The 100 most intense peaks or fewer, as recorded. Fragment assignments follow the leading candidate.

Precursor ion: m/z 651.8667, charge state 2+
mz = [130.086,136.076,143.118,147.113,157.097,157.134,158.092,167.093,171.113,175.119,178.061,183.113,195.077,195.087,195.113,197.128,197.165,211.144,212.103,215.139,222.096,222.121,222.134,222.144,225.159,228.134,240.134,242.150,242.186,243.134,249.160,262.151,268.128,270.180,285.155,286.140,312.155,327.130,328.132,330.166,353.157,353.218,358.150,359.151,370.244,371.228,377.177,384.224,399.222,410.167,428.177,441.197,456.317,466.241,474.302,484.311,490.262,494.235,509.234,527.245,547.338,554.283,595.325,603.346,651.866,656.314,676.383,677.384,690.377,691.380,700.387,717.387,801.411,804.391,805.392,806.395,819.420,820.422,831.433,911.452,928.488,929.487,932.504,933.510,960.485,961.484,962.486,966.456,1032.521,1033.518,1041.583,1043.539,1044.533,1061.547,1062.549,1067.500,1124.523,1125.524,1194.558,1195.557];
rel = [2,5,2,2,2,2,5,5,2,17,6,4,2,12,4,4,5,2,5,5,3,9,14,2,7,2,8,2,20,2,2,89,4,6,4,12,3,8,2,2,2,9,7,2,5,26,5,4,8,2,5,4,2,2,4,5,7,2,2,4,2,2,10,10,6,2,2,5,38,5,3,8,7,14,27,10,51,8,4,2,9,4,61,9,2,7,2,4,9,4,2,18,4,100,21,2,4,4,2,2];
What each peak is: y1 = 175.119; y2 = 262.151; y3 = 377.177; y4 = 490.262; y5 = 603.346; y6 = 690.377; y7 = 819.420; y8 = 932.504; y9 = 1061.547; y10^2 = 595.325; b2 = 242.186; b3 = 371.228; b4 = 484.311; b6 = 700.387; b9 = 1041.583; y1-NH3 = 158.092; y7-H2O = 801.411; y9-H2O = 1043.539; b2-NH3 = 225.159; b3-H2O = 353.218; a4 = 456.317; p^2 = 651.866; internal-EI-CO = 215.139; internal-EI = 243.134; internal-IES-H2O = 312.155; internal-IES = 330.166; y6 isotope = 691.380; y7 isotope = 820.422; y8 isotope = 933.510; y9-H2O isotope = 1044.533; y9 isotope = 1062.549
Potential peptides:
1) LKEIESIIDSR	0.99
PTMs: none | Molecular formula: C56H99N15O20 | Error: -0.2 ppm | Intensity explained: 63% | Cleavages seen: 10 of 10 | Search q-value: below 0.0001 | From protein: Lipoxygenase (KK1_043046, A0A151R074) | Organism: Cajanus cajan | Precursor neutral mass: 1301.719 Da
Looks chimeric with: GHYLNATAGTC[+57.0215]EEMIKR [z=3] - b2 = 195.087; b3 = 358.150; y4 = 547.338; b6 = 656.314; y5 = 676.383; y10 = 1194.558

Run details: Organism of origin: Cajanus cajan. Sample conditions: material: leaf. The protease used was trypsin. Acquired on Q Exactive HF.